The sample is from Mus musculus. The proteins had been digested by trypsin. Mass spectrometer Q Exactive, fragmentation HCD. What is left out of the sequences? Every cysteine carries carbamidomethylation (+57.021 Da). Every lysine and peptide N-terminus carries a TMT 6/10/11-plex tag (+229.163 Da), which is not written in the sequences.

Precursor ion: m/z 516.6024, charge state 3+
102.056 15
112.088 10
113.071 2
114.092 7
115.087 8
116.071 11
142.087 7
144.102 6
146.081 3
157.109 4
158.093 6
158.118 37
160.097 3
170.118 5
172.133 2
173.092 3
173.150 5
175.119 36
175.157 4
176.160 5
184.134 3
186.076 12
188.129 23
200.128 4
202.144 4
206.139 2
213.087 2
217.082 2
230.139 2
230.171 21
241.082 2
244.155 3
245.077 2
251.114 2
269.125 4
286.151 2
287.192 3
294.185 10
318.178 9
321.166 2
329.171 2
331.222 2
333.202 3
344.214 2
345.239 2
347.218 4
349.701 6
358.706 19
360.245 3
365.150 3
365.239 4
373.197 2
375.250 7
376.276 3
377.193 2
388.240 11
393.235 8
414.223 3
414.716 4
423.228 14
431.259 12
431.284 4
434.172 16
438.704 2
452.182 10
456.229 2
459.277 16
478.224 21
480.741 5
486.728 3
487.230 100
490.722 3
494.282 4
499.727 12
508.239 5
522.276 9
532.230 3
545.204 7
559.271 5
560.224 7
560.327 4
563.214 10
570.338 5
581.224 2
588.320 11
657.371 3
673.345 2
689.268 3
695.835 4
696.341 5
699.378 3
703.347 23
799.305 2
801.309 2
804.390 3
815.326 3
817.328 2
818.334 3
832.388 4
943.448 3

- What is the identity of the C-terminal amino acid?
  R = arginine.

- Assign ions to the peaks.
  {"y1": 175.119, "y2": 318.178, "y3": 431.259, "y4++": 294.185, "y5++": 358.706, "y6++": 423.228, "y7++": 480.741, "b1": 287.192, "b2": 388.240, "b3": 459.277, "b4": 588.320, "b5": 703.347, "b6": 832.388, "b8++": 559.271, "y1-H2O": 157.109, "y1-NH3": 158.093, "y4-NH3": 570.338, "y5-NH3": 699.378, "y5-H2O++": 349.701, "y6-H2O++": 414.223, "y6-NH3++": 414.716, "y7-NH3": 943.448, "a2": 360.245, "a3": 431.284, "a4": 560.327, "a6": 804.390, "imm(E)": 102.056, "imm(R-NH3)": 112.088, "whole tag": 230.171}

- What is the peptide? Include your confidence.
  GTAEDEERLE[Methyl]R
P(correct): 90%
Close rivals: nothing close

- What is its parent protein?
  Carnosine N-methyltransferase (Carnmt1, Q80UY1), residues 44 to 54.

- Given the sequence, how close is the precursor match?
  The computed m/z is 516.6003; the error is therefore +4.1 ppm.

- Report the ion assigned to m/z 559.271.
  Identity of m/z 559.271: b8++ - the first 8 residues (GTAEDEER), charge 2+.